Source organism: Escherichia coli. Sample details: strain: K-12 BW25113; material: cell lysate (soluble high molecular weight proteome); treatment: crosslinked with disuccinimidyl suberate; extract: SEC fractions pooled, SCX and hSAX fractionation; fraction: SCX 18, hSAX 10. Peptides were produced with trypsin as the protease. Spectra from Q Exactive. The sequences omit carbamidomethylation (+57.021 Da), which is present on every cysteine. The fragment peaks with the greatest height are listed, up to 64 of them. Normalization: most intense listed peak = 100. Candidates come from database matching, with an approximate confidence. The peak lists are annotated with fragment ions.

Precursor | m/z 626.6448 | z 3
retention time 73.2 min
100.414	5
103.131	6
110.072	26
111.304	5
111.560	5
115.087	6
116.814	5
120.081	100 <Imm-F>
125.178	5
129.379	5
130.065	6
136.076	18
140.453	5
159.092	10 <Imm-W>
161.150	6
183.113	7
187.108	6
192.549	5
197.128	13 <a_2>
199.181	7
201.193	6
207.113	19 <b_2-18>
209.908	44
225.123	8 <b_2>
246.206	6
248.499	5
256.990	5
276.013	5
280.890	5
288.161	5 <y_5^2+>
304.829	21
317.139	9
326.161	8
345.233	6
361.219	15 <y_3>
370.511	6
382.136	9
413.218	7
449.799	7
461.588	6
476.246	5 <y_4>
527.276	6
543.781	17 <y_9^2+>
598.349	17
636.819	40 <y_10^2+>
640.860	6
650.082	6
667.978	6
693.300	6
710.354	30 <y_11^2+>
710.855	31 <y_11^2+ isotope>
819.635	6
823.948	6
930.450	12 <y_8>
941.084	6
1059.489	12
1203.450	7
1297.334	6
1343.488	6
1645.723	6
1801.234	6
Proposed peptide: (-17.03)-QLSFFWRPEEVDVSR (99%)
Mods: cyclisation to pyroglutamate on the N-terminus
Formula: C87H124N22O25
Precursor error: +0.9 ppm
Intensity explained: 44%
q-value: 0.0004
From protein: Ribonucleoside-diphosphate reductase 1 subunit beta (nrdB, P69925)
Observed mass: 1876.913 Da
Residues whose order the peaks leave open: Q1-L2, S3-F4, P8-E10, V13-R15